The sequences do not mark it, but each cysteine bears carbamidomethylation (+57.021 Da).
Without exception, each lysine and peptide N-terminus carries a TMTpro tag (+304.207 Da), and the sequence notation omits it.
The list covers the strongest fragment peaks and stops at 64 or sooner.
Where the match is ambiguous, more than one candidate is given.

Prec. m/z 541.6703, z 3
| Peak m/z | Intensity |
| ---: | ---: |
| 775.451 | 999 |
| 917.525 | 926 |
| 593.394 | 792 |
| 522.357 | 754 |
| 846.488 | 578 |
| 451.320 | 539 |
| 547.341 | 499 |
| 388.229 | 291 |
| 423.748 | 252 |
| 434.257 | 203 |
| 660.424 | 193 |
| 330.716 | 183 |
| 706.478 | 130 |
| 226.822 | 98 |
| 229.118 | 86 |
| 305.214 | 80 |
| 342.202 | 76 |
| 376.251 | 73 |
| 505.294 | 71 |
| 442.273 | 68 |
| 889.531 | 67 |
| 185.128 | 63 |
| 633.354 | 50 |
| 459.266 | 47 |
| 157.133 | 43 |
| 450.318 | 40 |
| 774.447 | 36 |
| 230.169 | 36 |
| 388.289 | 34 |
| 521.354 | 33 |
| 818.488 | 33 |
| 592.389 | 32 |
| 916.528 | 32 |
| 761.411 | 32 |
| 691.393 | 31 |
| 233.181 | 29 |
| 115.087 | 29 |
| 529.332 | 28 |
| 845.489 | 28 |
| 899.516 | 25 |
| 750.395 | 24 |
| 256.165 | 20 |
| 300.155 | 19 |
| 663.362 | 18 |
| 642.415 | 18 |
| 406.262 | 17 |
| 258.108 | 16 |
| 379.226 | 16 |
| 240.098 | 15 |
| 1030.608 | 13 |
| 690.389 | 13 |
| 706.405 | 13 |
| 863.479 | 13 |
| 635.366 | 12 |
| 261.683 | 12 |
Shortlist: {"ELLDAAIAAK": 0.99}
Formula: C61[13C]14H129N13[15N]4O21; Precursor error: -0.6 ppm; Intensity explained: 79%; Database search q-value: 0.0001; Measured neutral mass: 1621.989 Da; Order taken from the database: none
Peak identities:
- int. AI-CO, 157.13
- int. AI, 185.13
- int. LD, 229.12
- int. AAI, 256.17
- int. DAA, 258.11
- y2++, 261.68
- int. LDA, 300.16
- cleaved tag, 305.21
- int. LLD, 342.20
- a1+, 406.26
- b1+, 434.26
- y1+, 451.32
- y2+, 522.36
- b2-H2O+, 529.33
- b2+, 547.34
- y3+, 593.39
- b3-H2O+, 642.42
- b3+, 660.42
- y4+, 706.48
- b4+, 775.45
- a5+, 818.49
- b5+, 846.49
- a6+, 889.53
- b6-H2O+, 899.52
- b6+, 917.53
- b7+, 1030.61

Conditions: Enzyme: trypsin. Note that the instrument was Orbitrap Fusion Lumos.